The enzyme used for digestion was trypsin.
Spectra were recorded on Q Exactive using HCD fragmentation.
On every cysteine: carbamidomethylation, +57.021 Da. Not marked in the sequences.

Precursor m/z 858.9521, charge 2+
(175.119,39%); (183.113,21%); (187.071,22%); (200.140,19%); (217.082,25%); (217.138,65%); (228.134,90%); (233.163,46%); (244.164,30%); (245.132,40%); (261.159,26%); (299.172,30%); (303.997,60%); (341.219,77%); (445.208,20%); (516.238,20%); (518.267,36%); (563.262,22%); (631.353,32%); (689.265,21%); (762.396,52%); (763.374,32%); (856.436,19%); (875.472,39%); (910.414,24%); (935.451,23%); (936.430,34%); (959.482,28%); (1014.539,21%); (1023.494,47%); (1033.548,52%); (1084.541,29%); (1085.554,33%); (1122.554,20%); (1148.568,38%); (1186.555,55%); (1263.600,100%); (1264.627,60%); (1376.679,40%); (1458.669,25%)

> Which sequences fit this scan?
LNLLDDGTLMIQNTR, probability 99%

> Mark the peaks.
ion	m/z
y11	1263.600
b2	228.134
b3	341.219
int. LM-CO	217.138
y6	762.396
y9	1033.548
int. LM	245.132
y12	1376.679
y7	875.472
y1	175.119
y10	1148.568
y4	518.267
y5	631.353
y8-NH3	959.482
a2	200.140

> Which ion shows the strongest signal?
The peak at m/z 1263.600 belongs to y11, i.e. the last 11 residues (DDGTLMIQNTR), charge 1+.

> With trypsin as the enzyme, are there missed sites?
It has none.